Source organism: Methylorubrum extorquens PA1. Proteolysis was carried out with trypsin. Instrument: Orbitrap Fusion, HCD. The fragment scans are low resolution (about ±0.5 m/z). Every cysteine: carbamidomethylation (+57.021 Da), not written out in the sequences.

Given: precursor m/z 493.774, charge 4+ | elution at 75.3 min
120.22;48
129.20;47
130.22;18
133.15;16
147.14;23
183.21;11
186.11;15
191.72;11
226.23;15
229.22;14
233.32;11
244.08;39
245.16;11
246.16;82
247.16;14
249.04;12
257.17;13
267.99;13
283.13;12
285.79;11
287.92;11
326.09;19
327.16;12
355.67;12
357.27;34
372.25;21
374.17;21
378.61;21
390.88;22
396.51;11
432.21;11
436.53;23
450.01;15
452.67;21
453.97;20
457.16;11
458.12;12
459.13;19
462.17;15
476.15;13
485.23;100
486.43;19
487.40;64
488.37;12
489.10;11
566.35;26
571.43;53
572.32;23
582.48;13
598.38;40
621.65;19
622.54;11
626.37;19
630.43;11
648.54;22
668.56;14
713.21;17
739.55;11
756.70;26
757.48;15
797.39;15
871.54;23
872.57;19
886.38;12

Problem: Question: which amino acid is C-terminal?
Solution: It is lysine (K).

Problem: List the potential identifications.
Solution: KQDLLDQFLDGKPLDVK
Certainty: very high, 99%
Next best: -

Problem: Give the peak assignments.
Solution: 120.22 immonium F; 129.20 b2(2+) or y1-H2O; 147.14 y1; 229.22 a2 or y2-NH3; 246.16 y2; 257.17 b2; 357.27 b6(2+); 372.25 b3; 436.53 y8(2+); 485.23 b4; 486.43 b4 M+1; 566.35 y10(2+); 571.43 y5; 572.32 y5 M+1; 598.38 b5; 630.43 y11(2+); 871.54 y8

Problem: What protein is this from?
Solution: HlyC/CorC family transporter (KEC54_12545, A0AAX3WPU1), residues 274 to 290 (shared; other genes: 1).

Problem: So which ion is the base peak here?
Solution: The signal at m/z 485.23 is annotated b4: the first 4 residues (KQDL), charge 1+.

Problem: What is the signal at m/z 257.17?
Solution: The peak at m/z 257.17 is b2: the first 2 residues (KQ), charge 1+.